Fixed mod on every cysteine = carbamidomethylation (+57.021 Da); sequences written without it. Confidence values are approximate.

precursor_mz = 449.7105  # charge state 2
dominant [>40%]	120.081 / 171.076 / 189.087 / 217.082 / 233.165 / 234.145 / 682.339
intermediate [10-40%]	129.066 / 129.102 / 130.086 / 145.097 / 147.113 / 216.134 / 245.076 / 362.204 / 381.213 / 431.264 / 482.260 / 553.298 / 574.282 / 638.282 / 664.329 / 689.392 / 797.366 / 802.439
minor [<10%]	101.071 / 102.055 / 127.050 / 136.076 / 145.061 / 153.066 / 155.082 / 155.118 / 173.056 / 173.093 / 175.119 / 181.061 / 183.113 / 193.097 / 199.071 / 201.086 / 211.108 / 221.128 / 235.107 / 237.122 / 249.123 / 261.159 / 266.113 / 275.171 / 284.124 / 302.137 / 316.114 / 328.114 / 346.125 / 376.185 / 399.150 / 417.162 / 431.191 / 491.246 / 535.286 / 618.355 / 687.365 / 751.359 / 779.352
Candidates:
1. TDEATFSK [99%]
Modified residues: none
Chemical formula: C38H59N9O16
Calculated mass: 897.4080 Da
Precursor mass error: -1.7 ppm
Backbone bonds with an ion: 7 of 7
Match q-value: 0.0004
Protein: Acylglycerol kinase, mitochondrial (AGK, Q53H12)
Precursor neutral mass: 897.406 Da
Residues whose order the peaks leave open: none
Ion assignments: 102.055 Imm-E; 120.081 Imm-F; 129.102 y1-H2O; 130.086 y1-NH3; 145.097 internal-AT-CO; 147.113 y1; 155.082 internal-AT-H2O; 173.093 internal-AT; 189.087 a2; 199.071 b2-H2O; 201.086 internal-EA; 216.134 y2-H2O; 217.082 b2; 221.128 internal-TF-CO; 234.145 y2; 235.107 internal-FS; 245.076 internal-DE; 249.123 internal-TF; 284.124 internal-EAT-H2O; 302.137 internal-EAT; 316.114 internal-DEA; 328.114 b3-H2O; 346.125 b3; 381.213 y3; 399.150 b4-H2O; 417.162 b4; 482.260 y4; 535.286 y5-H2O; 553.298 y5; 664.329 y6-H2O; 682.339 y6; 779.352 y7-H2O; 797.366 y7

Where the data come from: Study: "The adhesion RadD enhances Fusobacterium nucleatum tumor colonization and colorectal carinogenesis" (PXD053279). The sample was prepared from Homo sapiens. Experimental condition: strain: HCT116 (prey membrane proteins); material: streptavidin pull-down eluate; genotype: wild type F. nucleatum bait; treatment: bait: biotinylated F. nucleatum membrane proteins. The digesting enzyme was trypsin. The instrument in this experiment was Q Exactive HF; ions were fragmented by HCD.